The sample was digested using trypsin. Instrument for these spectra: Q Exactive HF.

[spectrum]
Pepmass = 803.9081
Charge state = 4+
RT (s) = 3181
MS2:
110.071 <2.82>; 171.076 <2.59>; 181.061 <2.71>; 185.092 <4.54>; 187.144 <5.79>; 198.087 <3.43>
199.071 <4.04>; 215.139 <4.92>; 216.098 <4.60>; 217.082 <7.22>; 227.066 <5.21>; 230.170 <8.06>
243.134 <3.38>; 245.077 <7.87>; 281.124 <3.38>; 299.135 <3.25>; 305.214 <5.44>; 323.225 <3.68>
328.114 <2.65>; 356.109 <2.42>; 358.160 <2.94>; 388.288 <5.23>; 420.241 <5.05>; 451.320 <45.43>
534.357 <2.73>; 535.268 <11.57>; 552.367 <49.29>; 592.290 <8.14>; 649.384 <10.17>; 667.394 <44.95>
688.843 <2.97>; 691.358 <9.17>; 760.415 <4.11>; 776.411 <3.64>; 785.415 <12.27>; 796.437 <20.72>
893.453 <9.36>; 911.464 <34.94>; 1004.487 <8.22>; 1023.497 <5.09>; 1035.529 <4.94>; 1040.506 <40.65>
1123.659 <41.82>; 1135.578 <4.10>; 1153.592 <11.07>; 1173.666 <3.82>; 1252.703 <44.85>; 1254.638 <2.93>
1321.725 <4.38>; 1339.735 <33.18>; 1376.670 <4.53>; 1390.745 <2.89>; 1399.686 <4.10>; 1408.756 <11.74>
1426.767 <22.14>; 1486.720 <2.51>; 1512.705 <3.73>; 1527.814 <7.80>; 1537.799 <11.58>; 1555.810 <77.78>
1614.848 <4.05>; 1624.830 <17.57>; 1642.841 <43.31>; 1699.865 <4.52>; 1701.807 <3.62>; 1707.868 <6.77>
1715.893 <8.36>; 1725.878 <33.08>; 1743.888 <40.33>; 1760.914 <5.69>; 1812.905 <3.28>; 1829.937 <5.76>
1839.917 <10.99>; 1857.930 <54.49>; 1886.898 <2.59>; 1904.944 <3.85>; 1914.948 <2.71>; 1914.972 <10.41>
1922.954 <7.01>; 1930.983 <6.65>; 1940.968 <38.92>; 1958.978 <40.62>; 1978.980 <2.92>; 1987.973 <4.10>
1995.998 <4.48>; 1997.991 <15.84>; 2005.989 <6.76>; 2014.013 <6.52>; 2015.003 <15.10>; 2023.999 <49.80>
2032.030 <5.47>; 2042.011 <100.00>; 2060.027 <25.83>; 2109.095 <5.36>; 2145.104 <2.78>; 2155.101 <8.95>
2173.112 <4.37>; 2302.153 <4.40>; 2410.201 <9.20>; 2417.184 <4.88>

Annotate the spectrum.
451.32 y1
552.37 y2
667.39 y3
796.44 y4
911.46 y5
1040.51 y6
1153.59 y7
1254.64 y8
893.45 y19+++
420.24 b1
535.27 b2
592.29 b3
691.36 b4
1123.66 b5
1252.70 b6
1339.74 b7
1426.77 b8
1555.81 b9
1642.84 b10
1743.89 b11
1857.93 b12
1958.98 b13
2060.03 b14
2173.11 b15
2302.15 b16
2417.18 b17
534.36 y2-H2O
649.38 y3-H2O
1135.58 y7-H2O
1321.73 b7-H2O
1408.76 b8-H2O
1537.80 b9-H2O
1624.83 b10-H2O
1725.88 b11-H2O
1839.92 b12-H2O
1940.97 b13-H2O
2042.01 b14-H2O
2155.10 b15-H2O
1527.81 a9
1614.85 a10
1715.89 a11
1829.94 a12
1930.98 a13
2032.03 a14
2145.10 a15
187.14 internal TI-CO
198.09 internal TN-H2O
199.07 internal ES-H2O
215.14 internal TI
216.10 internal TN
217.08 internal ES
227.07 internal ED-H2O
243.13 internal IE
245.08 internal ED
358.16 internal IED
305.21 cleaved tag

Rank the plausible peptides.
[+304.2071]-N[+0.9840]DGVK[+304.2071]ESSESTNTTIEDEDTK[+304.2071] [confident, 99%]